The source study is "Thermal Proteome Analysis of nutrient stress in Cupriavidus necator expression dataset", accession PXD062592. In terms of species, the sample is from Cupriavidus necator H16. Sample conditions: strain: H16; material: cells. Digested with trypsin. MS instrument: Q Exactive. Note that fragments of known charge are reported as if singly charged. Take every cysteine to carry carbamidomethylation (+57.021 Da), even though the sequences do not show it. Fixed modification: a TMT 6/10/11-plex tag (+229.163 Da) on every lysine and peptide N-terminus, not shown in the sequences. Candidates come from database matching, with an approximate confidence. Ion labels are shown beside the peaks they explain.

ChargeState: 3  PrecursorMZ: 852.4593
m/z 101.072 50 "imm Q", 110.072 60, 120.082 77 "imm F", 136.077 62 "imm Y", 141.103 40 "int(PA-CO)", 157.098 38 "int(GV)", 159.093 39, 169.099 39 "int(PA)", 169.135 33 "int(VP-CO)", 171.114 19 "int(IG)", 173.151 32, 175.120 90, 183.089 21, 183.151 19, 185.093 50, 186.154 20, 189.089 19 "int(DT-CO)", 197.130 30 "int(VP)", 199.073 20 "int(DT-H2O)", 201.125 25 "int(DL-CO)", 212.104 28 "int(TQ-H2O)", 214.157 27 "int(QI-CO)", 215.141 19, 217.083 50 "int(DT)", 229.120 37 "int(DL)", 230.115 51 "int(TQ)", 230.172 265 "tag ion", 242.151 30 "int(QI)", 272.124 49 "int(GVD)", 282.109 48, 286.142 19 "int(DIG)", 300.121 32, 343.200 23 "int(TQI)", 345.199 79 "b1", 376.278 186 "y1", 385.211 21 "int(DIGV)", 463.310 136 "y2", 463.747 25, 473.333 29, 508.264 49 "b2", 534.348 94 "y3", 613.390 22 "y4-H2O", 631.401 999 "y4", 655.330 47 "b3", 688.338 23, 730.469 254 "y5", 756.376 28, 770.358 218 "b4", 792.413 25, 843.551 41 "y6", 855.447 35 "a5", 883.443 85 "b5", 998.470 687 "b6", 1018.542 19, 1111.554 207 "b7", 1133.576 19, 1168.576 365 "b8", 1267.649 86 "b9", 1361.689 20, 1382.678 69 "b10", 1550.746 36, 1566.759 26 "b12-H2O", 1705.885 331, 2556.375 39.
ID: DYFDLDIGVDTTQIVPASK (99%)
Modified residues: only the fixed ones | Calculated mass: 2554.3572 Da | Precursor mass error: -0.5 ppm | Backbone bonds with an ion: 16 of 18 | Organism: Cupriavidus necator